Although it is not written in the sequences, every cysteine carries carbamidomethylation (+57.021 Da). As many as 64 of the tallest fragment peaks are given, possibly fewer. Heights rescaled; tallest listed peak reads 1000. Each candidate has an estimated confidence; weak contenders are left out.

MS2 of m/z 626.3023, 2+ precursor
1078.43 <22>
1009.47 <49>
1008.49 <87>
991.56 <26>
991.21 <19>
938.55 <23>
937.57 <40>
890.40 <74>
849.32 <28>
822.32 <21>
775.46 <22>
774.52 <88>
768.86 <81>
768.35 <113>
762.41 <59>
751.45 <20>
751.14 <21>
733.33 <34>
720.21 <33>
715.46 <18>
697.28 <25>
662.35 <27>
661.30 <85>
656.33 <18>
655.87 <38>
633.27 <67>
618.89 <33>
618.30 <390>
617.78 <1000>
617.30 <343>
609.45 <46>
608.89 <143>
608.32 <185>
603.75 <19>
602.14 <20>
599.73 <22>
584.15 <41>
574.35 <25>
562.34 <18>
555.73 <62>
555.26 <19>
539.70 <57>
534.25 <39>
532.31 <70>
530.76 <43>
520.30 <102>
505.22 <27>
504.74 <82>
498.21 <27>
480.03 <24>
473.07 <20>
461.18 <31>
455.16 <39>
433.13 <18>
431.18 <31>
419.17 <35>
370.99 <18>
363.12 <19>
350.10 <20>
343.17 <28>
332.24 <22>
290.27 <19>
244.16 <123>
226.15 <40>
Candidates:
1. QDAYLECKPK [99%]
Mods: only the fixed ones | Chemical formula: C54H86N14O18S | Mass error: -5.2 ppm | Intensity explained: 39% | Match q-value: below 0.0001 | From protein: Uncharacterized protein (AB1Y20_012493, A0AB34IJ04) | Taxon: Prymnesium parvum | Neutral mass: 1250.590 Da | Residues the ladder does not order: Q1-A3, C7-K10
Annotated peaks:
244.16: b2 or y2
461.18: b4-NH3
504.74: y8++ or b8++
532.31: y4
574.35: b5-NH3
617.78: precursor-H2O++
661.30: y5
662.35: y5 iso1
720.21: b6
774.52: y6
775.46: y6 iso1
937.57: y7
938.55: y7 iso1
1008.49: b8 or y8

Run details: Sampled organism(s): Prymnesium parvum. Recorded for this sample: strain: 12B1; material: lyophilized cell pellet; extract: tryptic peptides (urea/SDS lysate). Protease used: trypsin. Mass spectrometer: Orbitrap Fusion. Fragmentation method: CID. Fragment tolerance: 0.5 m/z.